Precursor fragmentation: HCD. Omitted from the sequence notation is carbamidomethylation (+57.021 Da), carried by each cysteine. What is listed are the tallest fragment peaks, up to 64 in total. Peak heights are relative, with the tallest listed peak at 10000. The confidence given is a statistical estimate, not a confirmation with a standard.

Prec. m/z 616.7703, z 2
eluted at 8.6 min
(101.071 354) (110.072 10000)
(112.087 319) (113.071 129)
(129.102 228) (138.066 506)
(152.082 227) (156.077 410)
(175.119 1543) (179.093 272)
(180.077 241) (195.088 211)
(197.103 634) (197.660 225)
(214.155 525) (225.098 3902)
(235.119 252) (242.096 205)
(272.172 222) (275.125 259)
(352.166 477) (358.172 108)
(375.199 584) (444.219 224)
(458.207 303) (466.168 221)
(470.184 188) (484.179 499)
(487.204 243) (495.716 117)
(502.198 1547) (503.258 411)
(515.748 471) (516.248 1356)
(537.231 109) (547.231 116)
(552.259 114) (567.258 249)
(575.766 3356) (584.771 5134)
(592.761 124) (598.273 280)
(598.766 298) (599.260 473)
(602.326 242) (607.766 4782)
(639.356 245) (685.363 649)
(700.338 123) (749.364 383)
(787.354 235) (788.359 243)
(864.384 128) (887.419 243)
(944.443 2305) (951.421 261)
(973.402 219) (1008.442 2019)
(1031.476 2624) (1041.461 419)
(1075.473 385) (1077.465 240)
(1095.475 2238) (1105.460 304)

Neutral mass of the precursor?
It comes to 1231.526 Da, via (m/z − 1.00728) × 2.

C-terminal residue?
Arginine (R).

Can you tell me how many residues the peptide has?
Residues: 11.

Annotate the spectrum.
175.119 y1+ +R | 375.199 y3+ +AE | 503.258 y4+ +Q | 602.326 y5+ +V | 749.364 y6+ +M(+15.99) | 864.384 y7+ +D | 951.421 y8+ +S | 1008.442 y9+ +G | 1095.475 y10+ +S | 225.098 b2+ +HS | 484.179 b5+ +GSD | 358.172 y3-NH3+ | 685.363 y6-CH4SO+ | 887.419 y8-CH4SO+ | 944.443 y9-CH4SO+ | 495.716 y9-H2O++ | 1031.476 y10-CH4SO+ | 1077.465 y10-H2O+ | 466.168 b5-H2O+ | 197.103 a2+ | 584.771 precursor-CH4SO++ | 607.766 precursor-H2O++ | 101.071 imm. Q | 110.072 imm. H | 112.087 imm. R-NH3

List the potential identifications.
HSGSDM(+15.99)VQAER
Confidence in the match: firm

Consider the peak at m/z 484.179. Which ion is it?
m/z 484.179 is identified as b5+, representing the first 5 residues (HSGSD), charge 1+.